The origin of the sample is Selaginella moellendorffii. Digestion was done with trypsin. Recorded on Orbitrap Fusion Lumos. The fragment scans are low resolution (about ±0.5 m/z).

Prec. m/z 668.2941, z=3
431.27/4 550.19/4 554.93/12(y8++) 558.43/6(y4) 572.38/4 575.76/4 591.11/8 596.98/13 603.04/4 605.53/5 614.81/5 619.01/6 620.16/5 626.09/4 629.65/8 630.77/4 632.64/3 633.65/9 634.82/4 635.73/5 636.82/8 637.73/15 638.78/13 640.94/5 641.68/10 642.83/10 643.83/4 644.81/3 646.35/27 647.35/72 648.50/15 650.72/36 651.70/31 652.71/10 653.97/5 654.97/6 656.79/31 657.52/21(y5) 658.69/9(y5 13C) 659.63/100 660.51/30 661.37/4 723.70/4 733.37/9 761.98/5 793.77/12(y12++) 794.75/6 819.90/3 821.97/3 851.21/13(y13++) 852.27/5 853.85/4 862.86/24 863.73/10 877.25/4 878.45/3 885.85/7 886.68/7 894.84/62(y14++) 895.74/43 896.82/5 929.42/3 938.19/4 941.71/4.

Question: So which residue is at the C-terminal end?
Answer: K = lysine.

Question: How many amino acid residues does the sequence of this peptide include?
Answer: 16 amino acid residues.

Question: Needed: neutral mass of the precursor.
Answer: M = (m/z − 1.00728) × 3 = 2001.860 Da.

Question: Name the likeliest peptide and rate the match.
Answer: {"SQSDNM[+15.9949]TDKWHVYM[+15.9949]TK": "probable"}

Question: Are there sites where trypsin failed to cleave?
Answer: The number of missed sites is 1: after K9.

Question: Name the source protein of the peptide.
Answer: Aspartate aminotransferase (SELMODRAFT_236735, D8TCS0), residues 366 to 381; the same sequence is also encoded elsewhere (other genes: 1).

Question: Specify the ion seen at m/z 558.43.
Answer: Peak at m/z 558.43, assigned y4: the last 4 residues (YMTK), charge 1+.